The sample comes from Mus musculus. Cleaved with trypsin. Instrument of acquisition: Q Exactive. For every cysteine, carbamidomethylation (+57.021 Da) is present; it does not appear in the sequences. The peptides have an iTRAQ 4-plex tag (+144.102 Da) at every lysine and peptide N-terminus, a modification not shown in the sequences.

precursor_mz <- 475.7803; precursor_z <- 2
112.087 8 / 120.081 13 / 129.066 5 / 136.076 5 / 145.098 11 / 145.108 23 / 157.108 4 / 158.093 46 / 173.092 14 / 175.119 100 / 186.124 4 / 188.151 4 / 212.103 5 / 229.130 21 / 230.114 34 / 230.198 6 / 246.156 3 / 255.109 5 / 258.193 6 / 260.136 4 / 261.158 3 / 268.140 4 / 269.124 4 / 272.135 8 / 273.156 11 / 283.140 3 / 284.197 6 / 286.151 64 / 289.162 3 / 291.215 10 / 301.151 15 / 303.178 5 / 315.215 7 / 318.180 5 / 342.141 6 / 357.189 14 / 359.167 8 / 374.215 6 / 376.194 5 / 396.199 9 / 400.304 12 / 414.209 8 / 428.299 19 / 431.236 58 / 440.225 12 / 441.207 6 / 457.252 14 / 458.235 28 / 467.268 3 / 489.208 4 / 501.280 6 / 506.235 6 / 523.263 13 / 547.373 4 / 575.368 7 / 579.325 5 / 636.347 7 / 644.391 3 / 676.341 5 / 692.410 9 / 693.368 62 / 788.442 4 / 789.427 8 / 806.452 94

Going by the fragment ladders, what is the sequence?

Charge 2+ and m/z 475.7803 put the neutral mass of the precursor at 949.546 Da.

The y series is read from the C-terminus and starts from water plus a proton (19.018):
y1 175.119: +156.101 = R
y2 289.162: +114.043 = N
y3 376.194: +87.032 = S
y4 523.263: +147.069 = F
y5 636.347: +113.084 = L/I
y6 693.368: +57.021 = G
Going from the last y ion to the whole peptide (MH+): 257.19 = L/I with the terminal +144.10

b ladder (N-terminus first), start = proton (1.007):
b1 258.193: +257.186 = L/I with the terminal +144.10
b2 315.215: +57.022 = G
b3 428.299: +113.084 = L/I
b4 575.368: +147.069 = F
Gap from the last b ion to MH+ - H2O: 357.17 = a gap, left open

The matched peptide reads LGLFSNR and has a calculated mass of 949.547 Da. The ladders do not distinguish L from I.

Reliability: 0.99
Ions assigned:
112.087 imm(R-NH3)
120.081 imm(F)
145.108 intact tag
157.108 y1-H2O
158.093 y1-NH3
175.119 y1
230.198 a1
258.193 b1
272.135 y2-NH3
289.162 y2
315.215 b2
318.180 GLF internal
359.167 y3-NH3
376.194 y3
400.304 a3
428.299 b3
467.268 precursor-NH3²⁺
506.235 y4-NH3
523.263 y4
547.373 a4
575.368 b4
636.347 y5
644.391 b5-H2O
676.341 y6-NH3
693.368 y6